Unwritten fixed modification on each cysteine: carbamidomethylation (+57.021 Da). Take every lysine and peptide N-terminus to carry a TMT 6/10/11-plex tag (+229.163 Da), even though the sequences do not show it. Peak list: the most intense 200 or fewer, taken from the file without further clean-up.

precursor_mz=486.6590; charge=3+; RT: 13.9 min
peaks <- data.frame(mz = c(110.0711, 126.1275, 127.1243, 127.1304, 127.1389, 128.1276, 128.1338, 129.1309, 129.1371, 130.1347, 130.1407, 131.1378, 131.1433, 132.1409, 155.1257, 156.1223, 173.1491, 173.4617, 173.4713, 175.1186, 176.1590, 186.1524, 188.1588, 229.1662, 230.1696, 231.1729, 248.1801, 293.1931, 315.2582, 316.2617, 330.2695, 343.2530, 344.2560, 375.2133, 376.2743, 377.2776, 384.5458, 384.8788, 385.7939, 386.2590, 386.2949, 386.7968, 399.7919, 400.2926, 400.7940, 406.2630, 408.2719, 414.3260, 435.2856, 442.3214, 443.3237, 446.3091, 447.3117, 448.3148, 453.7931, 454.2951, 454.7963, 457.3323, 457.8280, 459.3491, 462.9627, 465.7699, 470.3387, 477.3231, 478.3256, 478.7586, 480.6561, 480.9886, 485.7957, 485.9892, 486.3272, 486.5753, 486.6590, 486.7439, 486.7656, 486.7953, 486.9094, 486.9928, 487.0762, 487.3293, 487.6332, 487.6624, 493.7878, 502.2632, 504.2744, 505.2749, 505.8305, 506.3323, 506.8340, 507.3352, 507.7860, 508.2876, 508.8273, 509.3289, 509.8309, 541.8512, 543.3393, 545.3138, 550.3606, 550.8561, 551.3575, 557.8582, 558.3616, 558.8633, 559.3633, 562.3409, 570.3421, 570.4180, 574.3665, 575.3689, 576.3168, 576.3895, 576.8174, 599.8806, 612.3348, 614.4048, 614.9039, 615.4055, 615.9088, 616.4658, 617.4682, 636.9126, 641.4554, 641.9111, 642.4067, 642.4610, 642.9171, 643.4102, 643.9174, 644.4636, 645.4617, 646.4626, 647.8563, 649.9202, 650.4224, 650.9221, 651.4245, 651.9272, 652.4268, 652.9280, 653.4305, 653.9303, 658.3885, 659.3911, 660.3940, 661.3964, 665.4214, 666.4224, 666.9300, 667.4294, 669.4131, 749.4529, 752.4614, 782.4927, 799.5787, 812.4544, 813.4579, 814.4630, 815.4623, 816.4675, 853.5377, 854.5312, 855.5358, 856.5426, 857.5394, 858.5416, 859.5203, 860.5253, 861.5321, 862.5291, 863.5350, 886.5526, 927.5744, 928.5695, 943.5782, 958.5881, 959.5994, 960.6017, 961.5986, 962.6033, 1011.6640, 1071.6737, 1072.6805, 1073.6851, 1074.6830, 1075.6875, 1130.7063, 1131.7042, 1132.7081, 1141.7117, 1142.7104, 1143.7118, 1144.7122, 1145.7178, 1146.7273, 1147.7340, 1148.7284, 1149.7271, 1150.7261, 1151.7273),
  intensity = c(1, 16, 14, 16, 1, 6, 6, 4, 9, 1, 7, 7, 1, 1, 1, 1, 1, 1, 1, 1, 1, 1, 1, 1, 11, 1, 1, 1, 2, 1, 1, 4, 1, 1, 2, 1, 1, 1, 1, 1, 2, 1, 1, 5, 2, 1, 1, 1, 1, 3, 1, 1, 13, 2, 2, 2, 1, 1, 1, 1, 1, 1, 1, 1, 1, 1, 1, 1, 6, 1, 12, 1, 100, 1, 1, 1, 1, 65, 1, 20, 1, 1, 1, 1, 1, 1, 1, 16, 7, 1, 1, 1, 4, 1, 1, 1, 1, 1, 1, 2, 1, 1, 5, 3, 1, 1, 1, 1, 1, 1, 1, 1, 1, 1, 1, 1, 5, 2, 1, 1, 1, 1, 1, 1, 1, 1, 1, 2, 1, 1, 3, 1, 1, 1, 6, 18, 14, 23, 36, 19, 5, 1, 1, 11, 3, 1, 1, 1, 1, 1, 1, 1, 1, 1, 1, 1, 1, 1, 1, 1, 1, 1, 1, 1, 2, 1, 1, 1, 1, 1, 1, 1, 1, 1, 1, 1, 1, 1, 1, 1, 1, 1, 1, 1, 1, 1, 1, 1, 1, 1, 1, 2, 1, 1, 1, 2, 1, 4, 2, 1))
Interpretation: IVKPDAK, probability 0.99
Modifications: only the fixed ones
Monoisotopic mass: 1456.9586 Da
Mass error: -2.3 ppm
Intensity explained: 47%
Bond coverage: 6 of 6
From protein: Pyruvate carboxylase (CTHT_0073000, G0SHQ5)
Position in protein: 1186-1192
Explained peaks:
126.1275  reporter
127.1243  reporter
127.1304  reporter
127.1389  reporter
128.1276  reporter
128.1338  reporter
129.1309  reporter
129.1371  reporter
130.1347  reporter
130.1407  reporter
131.1378  reporter
131.1433  reporter
132.1409  reporter+i
230.1696  intact tag
231.1729  intact tag+i
315.2582  a1
316.2617  a1+i
343.2530  b1
344.2560  b1+i
376.2743  y1
377.2776  y1+i
400.2926  b3^2
400.7940  b3^2+i
414.3260  a2
442.3214  b2
443.3237  b2+i
447.3117  y2
448.3148  y2+i
480.6561  p-H2O^3
480.9886  p-H2O^3+i
486.6590  p^3
506.3323  b5^2
506.8340  b5^2+i
507.3352  b5^2+2i
508.8273  y5^2
509.3289  y5^2+i
509.8309  y5^2+2i
541.8512  b6^2
545.3138  y3-NH3
558.3616  y6^2
558.8633  y6^2+i
559.3633  y6^2+2i
562.3409  y3
570.3421  int(KPD)
659.3911  y4
660.3940  y4+i
661.3964  y4+2i
669.4131  int(VKPD)
799.5787  b3
1011.6640  b5

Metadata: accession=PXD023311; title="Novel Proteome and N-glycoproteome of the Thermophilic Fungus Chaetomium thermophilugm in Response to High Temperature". Species sampled: Thermochaetoides thermophila. The sample: strain: CGMCC 3.17990; material: mycelium; medium: CCM medium; time: 3 days growth; temperature: 30, 50 and 55 °C mixed in one TMT set; fraction: 18. Enzymatic digestion was performed using trypsin. Fragmentation: HCD; instrument: Q Exactive Plus.